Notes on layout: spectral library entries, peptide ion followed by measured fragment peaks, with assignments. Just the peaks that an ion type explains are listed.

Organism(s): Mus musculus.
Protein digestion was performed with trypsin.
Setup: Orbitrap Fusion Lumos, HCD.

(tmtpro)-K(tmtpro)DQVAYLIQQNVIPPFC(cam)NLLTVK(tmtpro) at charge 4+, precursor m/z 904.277
1) [101.071, 0.05] <imm(Q)>
2) [120.081, 0.12] <imm(F)>
3) [136.076, 0.35] <imm(Y)>
4) [183.149, 0.06] <internal IP-CO>
5) [211.144, 0.04] <internal IP>
6) [242.149, 0.05] <internal IQ>
7) [243.109, 0.04] <internal QN>
8) [245.128, 0.03] <internal PF>
9) [257.124, 0.05] <internal QQ>
10) [305.215, 0.10] <tag ion>
11) [342.180, 0.09] <internal QNV>
12) [371.168, 0.04] <internal QQN>
13) [426.776, 0.09] <b2++>
14) [451.320, 0.44] <y1+>
15) [470.236, 0.05] <internal QQNV>
16) [490.804, 0.06] <b3++>
17) [502.211, 0.07] <internal PPFC(cam)>
18) [540.339, 0.15] <b4++>
19) [550.388, 0.18] <y2+>
20) [575.857, 0.40] <b5++>
21) [616.257, 0.09] <internal PPFC(cam)N>
22) [651.438, 0.29] <y3+>
23) [657.389, 0.72] <b6++>
24) [713.931, 1.00] <b7++>
25) [729.341, 0.17] <internal PPFC(cam)NL>
26) [746.930, 0.69] <y10++>
27) [764.521, 0.19] <y4+>
28) [770.473, 0.48] <b8++>
29) [834.503, 0.29] <b9++>
30) [852.541, 0.06] <b2+>
31) [877.604, 0.05] <y5+>
32) [898.533, 0.19] <b10++>
33) [947.040, 0.05] <b11-NH3++>
34) [955.555, 0.25] <b11++>
35) [1005.088, 0.15] <b12++>
36) [1079.671, 0.06] <b4+>
37) [1150.709, 0.06] <b5+>
38) [1313.777, 0.10] <b6+>
39) [1426.849, 0.07] <b7+>
40) [1492.855, 0.19] <y10+>
41) [1539.939, 0.06] <b8+>
P(correct): 99%